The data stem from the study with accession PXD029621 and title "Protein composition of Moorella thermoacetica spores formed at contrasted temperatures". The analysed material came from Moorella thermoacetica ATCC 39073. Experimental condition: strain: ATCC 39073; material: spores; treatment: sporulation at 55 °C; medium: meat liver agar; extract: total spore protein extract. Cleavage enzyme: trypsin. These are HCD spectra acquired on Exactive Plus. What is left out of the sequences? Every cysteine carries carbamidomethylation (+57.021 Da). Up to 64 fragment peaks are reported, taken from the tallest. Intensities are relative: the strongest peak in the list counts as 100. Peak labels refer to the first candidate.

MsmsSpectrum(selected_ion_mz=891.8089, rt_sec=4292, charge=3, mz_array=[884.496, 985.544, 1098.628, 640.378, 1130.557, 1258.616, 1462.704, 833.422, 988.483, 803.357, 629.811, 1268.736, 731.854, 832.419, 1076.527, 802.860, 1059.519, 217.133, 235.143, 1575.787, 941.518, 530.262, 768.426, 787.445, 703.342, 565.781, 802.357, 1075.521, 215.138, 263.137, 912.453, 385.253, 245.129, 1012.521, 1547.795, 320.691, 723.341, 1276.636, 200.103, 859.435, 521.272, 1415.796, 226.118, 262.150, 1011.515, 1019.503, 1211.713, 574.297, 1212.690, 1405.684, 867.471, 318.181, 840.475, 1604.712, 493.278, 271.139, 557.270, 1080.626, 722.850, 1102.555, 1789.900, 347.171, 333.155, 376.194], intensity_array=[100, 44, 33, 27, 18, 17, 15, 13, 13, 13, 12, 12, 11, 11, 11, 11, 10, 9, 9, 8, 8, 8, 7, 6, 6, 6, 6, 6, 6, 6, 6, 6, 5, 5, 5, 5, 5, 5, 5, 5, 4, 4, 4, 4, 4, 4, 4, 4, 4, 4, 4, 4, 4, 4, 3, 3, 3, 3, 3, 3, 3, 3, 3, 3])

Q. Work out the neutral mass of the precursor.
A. 2672.405 Da. Working: subtract the proton mass 1.00728 from the m/z, then multiply by 3.

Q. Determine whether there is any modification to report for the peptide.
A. No.

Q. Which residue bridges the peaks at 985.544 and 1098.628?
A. The spacing of 113.084 matches leucine or isoleucine (L/I), whose residue mass is 113.084.

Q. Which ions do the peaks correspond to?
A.
- 884.496: y8
- 985.544: y9
- 1098.628: y10
- 640.378: y6
- 1130.557: b10
- 1258.616: b11
- 1462.704: b13
- 988.483: b8
- 629.811: b11^2
- 1268.736: y12
- 731.854: b13^2
- 1059.519: b9
- 217.133: internal PF-28
- 235.143: y4-17^2
- 1575.787: b14
- 530.262: b9^2
- 787.445: y7
- 703.342: b12^2
- 565.781: b10^2
- 215.138: internal LT
- 385.253: y3
- 245.129: internal PF
- 1547.795: a14
- 320.691: y6^2
- 723.341: b13-17^2
- 200.103: internal AQ
- 859.435: b7
- 1415.796: y13
- 1211.713: y11
- 1405.684: b12
- 867.471: y8-17
- 318.181: internal FGI
- 493.278: y9^2
- 271.139: internal AAQ
- 557.270: b10-17^2
- 1080.626: y10-18
- 722.850: b13-18^2
- 1102.555: a10
- 347.171: b3
- 333.155: internal QFG

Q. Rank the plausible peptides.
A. FAQENRLEAAQFGILTPFPGTPLR
Confidence: 99%

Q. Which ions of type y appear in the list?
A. y3, y6, y7, y8, y9, y10, y11, y12 and y13.

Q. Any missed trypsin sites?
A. Missed sites: 1, after R6.